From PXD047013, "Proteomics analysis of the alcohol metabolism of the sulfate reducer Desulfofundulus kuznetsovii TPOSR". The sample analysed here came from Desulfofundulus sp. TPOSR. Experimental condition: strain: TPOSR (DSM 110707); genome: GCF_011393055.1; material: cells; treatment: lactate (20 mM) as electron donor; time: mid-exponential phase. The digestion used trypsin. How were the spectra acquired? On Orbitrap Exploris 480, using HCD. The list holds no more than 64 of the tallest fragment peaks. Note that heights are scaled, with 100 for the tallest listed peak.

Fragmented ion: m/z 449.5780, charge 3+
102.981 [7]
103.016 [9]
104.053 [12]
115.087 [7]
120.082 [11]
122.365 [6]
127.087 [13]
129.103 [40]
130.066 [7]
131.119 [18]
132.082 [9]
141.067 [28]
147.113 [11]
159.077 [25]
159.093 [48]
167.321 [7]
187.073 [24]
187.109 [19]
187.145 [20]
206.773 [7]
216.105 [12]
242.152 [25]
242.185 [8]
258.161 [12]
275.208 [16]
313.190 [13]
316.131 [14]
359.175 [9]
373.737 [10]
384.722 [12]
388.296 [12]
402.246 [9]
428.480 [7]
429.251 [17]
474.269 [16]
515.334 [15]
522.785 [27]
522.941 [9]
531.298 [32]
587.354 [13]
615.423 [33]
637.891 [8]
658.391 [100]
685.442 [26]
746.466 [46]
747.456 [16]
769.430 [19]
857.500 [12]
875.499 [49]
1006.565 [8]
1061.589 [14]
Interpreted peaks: y1 +K at 147.11 | y2 +K at 275.21 | y3 +I at 388.30 | y6 +GGL at 615.42 | y7 +M at 746.47 | y7(2+) at 373.74 | y8 +E at 875.50 | y9 +W at 1061.59 | y9(2+) at 531.30 | b2 +AD at 187.07 | y1-18 at 129.10 | y8-18 at 857.50 | y8-18(2+) at 429.25 | y9-17(2+) at 522.79 | a2 at 159.08 | internal WE at 316.13 | internal MGGL at 359.18 | immonium M at 104.05 | immonium W at 159.09
Putative IDs:
  ADVWEMGGLIKK (confident)
Elemental formula: C61H99N15O17S; Calculated monoisotopic mass: 1345.7064 Da; Bonds covered: 8 of 11; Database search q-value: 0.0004; Protein: NADH-quinone oxidoreductase subunit L (SAMN02745219_02987, A0A1M6KW67); Protein positions: 367-378; Precursor neutral mass: 1345.712 Da